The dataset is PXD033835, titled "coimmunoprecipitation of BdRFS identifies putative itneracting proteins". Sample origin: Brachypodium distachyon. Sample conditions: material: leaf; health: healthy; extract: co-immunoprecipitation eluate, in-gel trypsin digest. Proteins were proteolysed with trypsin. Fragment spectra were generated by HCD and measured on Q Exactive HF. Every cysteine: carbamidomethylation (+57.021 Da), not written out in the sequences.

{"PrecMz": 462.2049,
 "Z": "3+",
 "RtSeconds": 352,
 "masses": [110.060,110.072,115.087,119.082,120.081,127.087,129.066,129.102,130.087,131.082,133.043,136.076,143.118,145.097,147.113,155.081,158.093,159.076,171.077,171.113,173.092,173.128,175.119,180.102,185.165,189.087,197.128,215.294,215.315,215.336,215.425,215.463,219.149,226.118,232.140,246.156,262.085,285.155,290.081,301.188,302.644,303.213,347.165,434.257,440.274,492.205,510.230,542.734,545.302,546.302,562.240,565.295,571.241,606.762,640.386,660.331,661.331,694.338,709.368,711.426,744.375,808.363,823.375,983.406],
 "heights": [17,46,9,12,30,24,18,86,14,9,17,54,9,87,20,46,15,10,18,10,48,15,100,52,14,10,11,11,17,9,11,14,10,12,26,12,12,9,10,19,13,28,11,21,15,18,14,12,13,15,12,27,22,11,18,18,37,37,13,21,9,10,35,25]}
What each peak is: y1 +R at 175.119; y2 +K at 303.213; y3 +M at 434.257; y4 +M at 565.295; y5 +E at 694.338; y6 +E at 823.375; y7 +C at 983.406; y7^2+ at 492.205; y8^2+ +T at 542.734; y9^2+ +G at 571.241; y10^2+ +A at 606.762; b2 +AT at 173.092; b6 at 562.240; y1-NH3 at 158.093; b2-H2O at 155.081; b3-H2O at 226.118; a2 at 145.097; imm C(cam) at 133.043
Proposed sequence: ATAGTCEEMMKR (99%)
Modified residues: only the fixed ones; Calculated monoisotopic mass: 1383.5945 Da; Explained intensity: 40%; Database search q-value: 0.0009; Cleavage: one end was not made by the enzyme; Residues whose order the peaks leave open: A1-T2